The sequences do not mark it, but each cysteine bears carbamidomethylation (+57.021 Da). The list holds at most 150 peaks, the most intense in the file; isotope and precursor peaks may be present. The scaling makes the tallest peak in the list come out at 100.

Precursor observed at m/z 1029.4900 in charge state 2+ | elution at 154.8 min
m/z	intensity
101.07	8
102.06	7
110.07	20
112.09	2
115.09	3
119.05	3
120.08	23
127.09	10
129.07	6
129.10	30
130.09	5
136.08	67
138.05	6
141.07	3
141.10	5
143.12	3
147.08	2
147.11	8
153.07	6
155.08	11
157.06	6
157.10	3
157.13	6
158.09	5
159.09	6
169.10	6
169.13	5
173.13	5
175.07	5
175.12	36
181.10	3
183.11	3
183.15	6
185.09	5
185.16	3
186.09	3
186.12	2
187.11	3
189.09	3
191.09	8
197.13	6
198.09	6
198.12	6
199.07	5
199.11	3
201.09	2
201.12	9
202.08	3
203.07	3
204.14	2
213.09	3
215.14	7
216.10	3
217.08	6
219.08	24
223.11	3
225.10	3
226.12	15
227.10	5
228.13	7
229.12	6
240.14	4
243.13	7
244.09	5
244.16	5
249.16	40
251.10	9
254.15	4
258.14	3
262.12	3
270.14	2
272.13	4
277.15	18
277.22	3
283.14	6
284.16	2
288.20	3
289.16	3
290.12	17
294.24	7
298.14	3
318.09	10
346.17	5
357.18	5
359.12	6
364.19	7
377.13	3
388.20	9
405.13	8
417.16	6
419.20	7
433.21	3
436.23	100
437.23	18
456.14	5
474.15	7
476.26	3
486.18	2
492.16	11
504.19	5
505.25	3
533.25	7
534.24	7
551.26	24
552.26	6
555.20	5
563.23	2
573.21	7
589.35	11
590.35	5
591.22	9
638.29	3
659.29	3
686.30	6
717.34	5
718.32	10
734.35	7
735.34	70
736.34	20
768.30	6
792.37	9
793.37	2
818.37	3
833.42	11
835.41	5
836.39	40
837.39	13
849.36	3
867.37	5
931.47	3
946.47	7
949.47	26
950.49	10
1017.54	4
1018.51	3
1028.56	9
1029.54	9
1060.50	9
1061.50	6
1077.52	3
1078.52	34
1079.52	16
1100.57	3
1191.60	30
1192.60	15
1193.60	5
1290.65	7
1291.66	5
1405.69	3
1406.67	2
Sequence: LYSSSDDVIELTPSN[+0.9840]FNR
Assignment confidence: confident
Mods: deamidation on N15
Formula: C89H136N22O34
Calculated monoisotopic mass: 2056.9589 Da
Mass error: +3.2 ppm
Intensity explained: 59%
Bond coverage: 14 of 17
Protein: Protein disulfide-isomerase A6 (PDIA6, Q15084)
Residues: 20-37
Neutral mass: 2056.965 Da
Interpreted peaks: 436.23 (y3), 735.34 (y6), 136.08 (imm. Y), 249.16 (a2), 836.39 (y7), 175.12 (y1), 1078.52 (y9), 1191.60 (y10), 949.47 (y8), 551.26 (y4), 120.08 (imm. F), 736.34 (y6 13C), 437.23 (y3 13C), 277.15 (b2), 1079.52 (y9 13C), 1192.60 (y10 13C), 837.39 (y7 13C), 718.32 (y6-17), 318.09 (internal SDD), 1060.50 (y9-18), 251.10 (internal YS), 405.13 (internal SSDD), 243.13 (internal IE), 364.19 (b3), 102.06 (imm. E), 419.20 (y3-17), 534.24 (y4-17), 215.14 (internal LT), 552.26 (y4 13C), 768.30 (b7), 197.13 (internal LT-18), 1061.50 (y9-18 13C), 157.06 (internal SS-18), 417.16 (internal SDDV), 867.37 (b8), 1193.60 (y10 13C2), 346.17 (b3-18), 175.07 (internal SS), 185.09 (internal PS), 158.09 (y1-17), 717.34 (y6-18), 272.13 (y2-17), 262.12 (internal FN), 157.10 (internal PS-28), 1405.69 (y12), 199.11 (internal TP), 818.37 (y7-18), 433.21 (b4-18), 377.13 (internal SSSD), 289.16 (y2), 203.07 (internal SD), 181.10 (internal TP-18), 849.36 (b8-18), 638.29 (y5), 223.11 (internal YS-28), 931.47 (y8-18), 112.09 (imm. R-17), 147.08 (internal SS-28)

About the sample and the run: The sample was obtained from Homo sapiens. MS/MS fragmentation: HCD.